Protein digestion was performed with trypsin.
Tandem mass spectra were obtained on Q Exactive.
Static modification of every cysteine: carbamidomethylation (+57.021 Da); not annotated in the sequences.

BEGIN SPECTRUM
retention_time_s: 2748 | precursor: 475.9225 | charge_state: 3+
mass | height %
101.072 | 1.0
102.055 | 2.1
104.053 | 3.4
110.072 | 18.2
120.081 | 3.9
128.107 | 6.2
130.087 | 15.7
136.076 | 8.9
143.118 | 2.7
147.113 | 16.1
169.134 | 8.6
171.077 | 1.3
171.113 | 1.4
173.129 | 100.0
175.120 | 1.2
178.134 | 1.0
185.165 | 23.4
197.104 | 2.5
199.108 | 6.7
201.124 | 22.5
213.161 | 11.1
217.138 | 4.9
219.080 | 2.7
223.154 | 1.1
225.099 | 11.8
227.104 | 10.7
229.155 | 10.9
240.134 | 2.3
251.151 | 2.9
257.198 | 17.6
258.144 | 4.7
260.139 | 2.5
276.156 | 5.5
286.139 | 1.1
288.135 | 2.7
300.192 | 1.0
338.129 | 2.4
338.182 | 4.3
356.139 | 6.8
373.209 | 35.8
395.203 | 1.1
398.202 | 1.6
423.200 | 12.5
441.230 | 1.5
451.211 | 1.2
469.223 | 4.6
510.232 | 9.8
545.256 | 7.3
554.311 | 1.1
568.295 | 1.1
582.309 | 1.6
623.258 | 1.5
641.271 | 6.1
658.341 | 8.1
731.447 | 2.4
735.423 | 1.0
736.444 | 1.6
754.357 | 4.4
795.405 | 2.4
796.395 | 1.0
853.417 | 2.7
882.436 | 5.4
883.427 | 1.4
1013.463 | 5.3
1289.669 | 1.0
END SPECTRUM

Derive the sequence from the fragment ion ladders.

Neutral precursor mass: 1424.746 Da, from m/z 475.9225 at charge 3+.

Reading the y ions from the C-terminus, with water plus a proton (19.018) as the start:
y1 147.113: +128.095 = K
y2 276.156: +129.043 = E
y3 373.209: +97.053 = P
y5 545.256: +172.047 = a gap consistent with D + G
y6 658.341: +113.085 = L/I
y7 795.405: +137.064 = H
y8 882.436: +87.031 = S
y9 1013.463: +131.027 = M
MH+ exceeds the last y ion by 412.29, corresponding to an open gap

b series | from N-terminus | start H+ (1.007):
b2 201.124: +200.117 = a gap consistent with L/I + S, or T + V
b3 300.192: +99.068 = V

From b 300.192, y 1013.463 and the neutral mass: 113.11 = L/I

That gives [200.117 Da]VLMSHL[172.047 Da]PEK; these steps do not settle the rest. L stands for leucine or isoleucine, which have the same mass.

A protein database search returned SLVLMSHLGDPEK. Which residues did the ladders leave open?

200.117 Da is SL, whose residues add up to 200.116.
172.047 Da is GD, whose residues add up to 172.048.
Whole peptide: calculated 1424.733 Da, measured 1424.746.

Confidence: 99%
Peak identities: [(147.113, "y1+"), (276.156, "y2+"), (373.209, "y3+"), (545.256, "y5+"), (658.341, "y6+"), (795.405, "y7+"), (398.202, "y7++"), (882.436, "y8+"), (1013.463, "y9+"), (201.124, "b2+"), (300.192, "b3+"), (130.087, "y1-NH3+"), (258.144, "y2-H2O+"), (173.129, "a2+"), (143.118, "int LG-CO"), (171.113, "int LG"), (185.165, "int LV-CO"), (197.104, "int SH-CO"), (199.108, "int PE-CO"), (213.161, "int LV"), (219.080, "int MS"), (223.154, "int HL-CO"), (225.099, "int SH"), (227.104, "int PE"), (251.151, "int HL"), (286.139, "int LGD"), (338.129, "int MSH-H2O"), (338.182, "int SHL"), (356.139, "int MSH"), (395.203, "int SHLG"), (423.200, "int HLGD"), (469.223, "int LMSH"), (102.055, "immonium E"), (104.053, "immonium M"), (110.072, "immonium H")]